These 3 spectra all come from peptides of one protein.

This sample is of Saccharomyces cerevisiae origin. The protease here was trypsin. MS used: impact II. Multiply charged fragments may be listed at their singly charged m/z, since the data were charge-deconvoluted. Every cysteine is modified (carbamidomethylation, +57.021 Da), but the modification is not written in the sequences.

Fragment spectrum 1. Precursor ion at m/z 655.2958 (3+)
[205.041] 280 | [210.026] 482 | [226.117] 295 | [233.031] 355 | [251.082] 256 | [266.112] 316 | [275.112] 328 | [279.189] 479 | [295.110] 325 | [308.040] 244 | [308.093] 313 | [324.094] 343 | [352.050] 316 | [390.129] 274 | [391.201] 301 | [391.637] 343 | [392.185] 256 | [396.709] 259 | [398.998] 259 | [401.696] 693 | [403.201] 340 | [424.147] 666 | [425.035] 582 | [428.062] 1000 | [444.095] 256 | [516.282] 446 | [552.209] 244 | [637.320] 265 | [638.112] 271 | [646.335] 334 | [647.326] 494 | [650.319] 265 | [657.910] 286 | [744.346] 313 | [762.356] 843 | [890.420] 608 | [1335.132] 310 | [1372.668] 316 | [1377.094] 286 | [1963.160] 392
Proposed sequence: MYELLTCYQDMINNR (0.99)
Peak annotations: 762.356 (y6); 424.147 (b3); 890.420 (y7); 647.326 (y5); 516.282 (y4); 403.201 (y3); 295.110 (b2); 744.346 (y6-H2O); 650.319 (b5)

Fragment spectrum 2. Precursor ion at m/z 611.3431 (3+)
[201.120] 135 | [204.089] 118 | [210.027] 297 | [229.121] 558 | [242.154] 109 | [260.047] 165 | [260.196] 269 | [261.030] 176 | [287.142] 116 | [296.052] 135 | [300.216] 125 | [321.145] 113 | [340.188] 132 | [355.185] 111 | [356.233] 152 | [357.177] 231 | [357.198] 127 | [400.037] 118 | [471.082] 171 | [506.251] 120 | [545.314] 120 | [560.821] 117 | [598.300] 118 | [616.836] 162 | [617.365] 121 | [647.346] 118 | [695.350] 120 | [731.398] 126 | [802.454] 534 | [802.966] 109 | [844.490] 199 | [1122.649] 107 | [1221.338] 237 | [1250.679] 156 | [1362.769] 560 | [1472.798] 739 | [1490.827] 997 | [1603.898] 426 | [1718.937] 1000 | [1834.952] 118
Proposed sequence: IDIQLEYLINKNDLK (0.99)
Peak annotations: 1718.937 (y14); 1490.827 (y12); 1472.798 (y12-H2O); 1362.769 (y11); 229.121 (b2); 802.454 (y13++); 1603.898 (y13); 260.196 (y2); 357.177 (internal-DIQ); 844.490 (y7); 616.836 (y10-NH3++); 201.120 (a2); 357.198 (y6-H2O++); 731.398 (y6); 617.365 (y5); 695.350 (b6-NH3); 560.821 (y9++)

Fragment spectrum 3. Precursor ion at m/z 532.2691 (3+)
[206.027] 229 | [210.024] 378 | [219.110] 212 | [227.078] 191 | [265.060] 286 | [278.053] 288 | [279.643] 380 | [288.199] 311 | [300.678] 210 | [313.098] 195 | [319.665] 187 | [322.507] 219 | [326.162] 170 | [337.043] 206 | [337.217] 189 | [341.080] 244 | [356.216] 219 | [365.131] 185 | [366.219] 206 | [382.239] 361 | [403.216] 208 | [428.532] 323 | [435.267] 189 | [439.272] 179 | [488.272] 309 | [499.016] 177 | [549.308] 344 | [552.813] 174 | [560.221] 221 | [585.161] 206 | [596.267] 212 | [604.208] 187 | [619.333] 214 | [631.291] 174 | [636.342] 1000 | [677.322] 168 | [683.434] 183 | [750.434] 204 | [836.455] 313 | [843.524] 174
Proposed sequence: LIENCESLSNFIR (0.99)
Peak annotations: 636.342 (y5); 549.308 (y4); 836.455 (y7); 288.199 (y2); 356.216 (b3); 435.267 (y3)

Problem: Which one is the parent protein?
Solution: Ribonuclease P protein component, mitochondrial (RPM2, Q02773).

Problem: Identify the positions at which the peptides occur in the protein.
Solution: MYELLTCYQDMINNR (246-260), LIENCESLSNFIR (863-875), IDIQLEYLINKNDLK (957-971).

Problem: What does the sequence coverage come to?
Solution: 43/1202 residues (4%).